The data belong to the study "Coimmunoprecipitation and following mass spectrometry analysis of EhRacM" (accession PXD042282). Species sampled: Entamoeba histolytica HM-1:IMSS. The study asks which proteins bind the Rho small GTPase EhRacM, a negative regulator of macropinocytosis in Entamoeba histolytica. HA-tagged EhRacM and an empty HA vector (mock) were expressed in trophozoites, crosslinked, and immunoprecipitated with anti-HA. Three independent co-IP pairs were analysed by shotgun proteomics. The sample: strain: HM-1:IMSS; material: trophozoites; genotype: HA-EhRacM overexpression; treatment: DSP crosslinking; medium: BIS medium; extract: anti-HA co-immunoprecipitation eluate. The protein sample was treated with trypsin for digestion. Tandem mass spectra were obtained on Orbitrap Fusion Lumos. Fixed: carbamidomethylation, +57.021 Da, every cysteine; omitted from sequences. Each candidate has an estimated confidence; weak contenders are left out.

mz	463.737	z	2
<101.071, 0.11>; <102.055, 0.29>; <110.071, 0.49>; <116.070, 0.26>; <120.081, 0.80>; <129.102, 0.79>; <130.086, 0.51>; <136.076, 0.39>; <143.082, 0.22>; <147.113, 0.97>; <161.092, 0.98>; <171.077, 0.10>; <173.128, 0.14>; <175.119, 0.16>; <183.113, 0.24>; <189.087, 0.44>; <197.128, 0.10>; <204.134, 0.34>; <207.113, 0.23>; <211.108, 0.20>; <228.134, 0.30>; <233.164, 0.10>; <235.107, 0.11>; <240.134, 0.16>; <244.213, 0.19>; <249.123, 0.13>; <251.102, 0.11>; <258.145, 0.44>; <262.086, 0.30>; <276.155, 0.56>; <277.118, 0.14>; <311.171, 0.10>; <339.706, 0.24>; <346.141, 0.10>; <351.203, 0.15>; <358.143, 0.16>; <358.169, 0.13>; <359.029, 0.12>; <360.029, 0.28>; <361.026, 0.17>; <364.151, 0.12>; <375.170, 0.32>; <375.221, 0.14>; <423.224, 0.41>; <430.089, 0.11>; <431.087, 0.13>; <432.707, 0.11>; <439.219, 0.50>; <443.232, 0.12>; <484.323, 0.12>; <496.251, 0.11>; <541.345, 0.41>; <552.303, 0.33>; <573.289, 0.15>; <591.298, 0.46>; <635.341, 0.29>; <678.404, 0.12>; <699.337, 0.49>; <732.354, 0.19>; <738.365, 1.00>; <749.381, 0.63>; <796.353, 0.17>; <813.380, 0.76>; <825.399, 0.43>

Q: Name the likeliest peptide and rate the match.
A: LNM[+15.9949]LYEK, high

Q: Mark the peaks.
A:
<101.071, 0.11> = none; <102.055, 0.29> = immonium E; <110.071, 0.49> = none; <116.070, 0.26> = none; <120.081, 0.80> = none; <129.102, 0.79> = y1-H2O; <130.086, 0.51> = y1-NH3; <136.076, 0.39> = immonium Y; <143.082, 0.22> = none; <147.113, 0.97> = y1; <161.092, 0.98> = none; <171.077, 0.10> = none; <173.128, 0.14> = none; <175.119, 0.16> = none; <183.113, 0.24> = none; <189.087, 0.44> = none; <197.128, 0.10> = none; <204.134, 0.34> = none; <207.113, 0.23> = none; <211.108, 0.20> = b2-NH3; <228.134, 0.30> = b2; <233.164, 0.10> = none; <235.107, 0.11> = none; <240.134, 0.16> = none; <244.213, 0.19> = none; <249.123, 0.13> = none; <251.102, 0.11> = none; <258.145, 0.44> = y2-H2O; <262.086, 0.30> = none; <276.155, 0.56> = y2; <277.118, 0.14> = none; <311.171, 0.10> = b3-CH4SO; <339.706, 0.24> = none; <346.141, 0.10> = none; <351.203, 0.15> = none; <358.143, 0.16> = b3-NH3; <358.169, 0.13> = none; <359.029, 0.12> = none; <360.029, 0.28> = none; <361.026, 0.17> = none; <364.151, 0.12> = none; <375.170, 0.32> = b3; <375.221, 0.14> = none; <423.224, 0.41> = none; <430.089, 0.11> = none; <431.087, 0.13> = none; <432.707, 0.11> = none; <439.219, 0.50> = y3; <443.232, 0.12> = none; <484.323, 0.12> = none; <496.251, 0.11> = none; <541.345, 0.41> = none; <552.303, 0.33> = y4; <573.289, 0.15> = none; <591.298, 0.46> = none; <635.341, 0.29> = y5-CH4SO; <678.404, 0.12> = none; <699.337, 0.49> = y5; <732.354, 0.19> = none; <738.365, 1.00> = none; <749.381, 0.63> = y6-CH4SO; <796.353, 0.17> = y6-NH3; <813.380, 0.76> = y6; <825.399, 0.43> = none

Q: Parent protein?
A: Phosphoglucomutase/phosphomannomutase family protein (EHI_185280, C4M3Z6), residues 450 to 456.

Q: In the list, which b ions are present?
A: b2 and b3.

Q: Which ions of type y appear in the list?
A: y1, y2, y3, y4, y5 and y6.